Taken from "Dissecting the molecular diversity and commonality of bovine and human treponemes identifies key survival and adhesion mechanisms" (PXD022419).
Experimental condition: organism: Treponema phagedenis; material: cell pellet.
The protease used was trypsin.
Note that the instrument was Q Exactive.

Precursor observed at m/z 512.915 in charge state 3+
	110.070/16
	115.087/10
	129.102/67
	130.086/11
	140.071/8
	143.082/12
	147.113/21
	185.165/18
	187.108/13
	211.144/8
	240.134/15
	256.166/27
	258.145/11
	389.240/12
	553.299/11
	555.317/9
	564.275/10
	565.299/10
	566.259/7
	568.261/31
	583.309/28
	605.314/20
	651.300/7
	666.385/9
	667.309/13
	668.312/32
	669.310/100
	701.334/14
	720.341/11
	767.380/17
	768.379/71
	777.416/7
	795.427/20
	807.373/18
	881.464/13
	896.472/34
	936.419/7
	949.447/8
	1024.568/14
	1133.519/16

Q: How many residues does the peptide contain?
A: Peptide length = 13 residues.

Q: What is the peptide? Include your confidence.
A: ETEKIESDSELEK, secure

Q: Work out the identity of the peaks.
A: 147.113 = y1+, 389.240 = y3+, 605.314 = y5+, 720.341 = y6+, 807.373 = y7+, 936.419 = y8+, 129.102 = y1-H2O+, 130.086 = y1-NH3+, 258.145 = y2-H2O+, 583.309 = b5-H2O+
Apparently also in the isolation window: KTEITGFTK (2+, m/z 512.79): 553.299 = y5+, 666.385 = y6+, 777.416 = b7+, 795.427 = y7+, 896.472 = y8+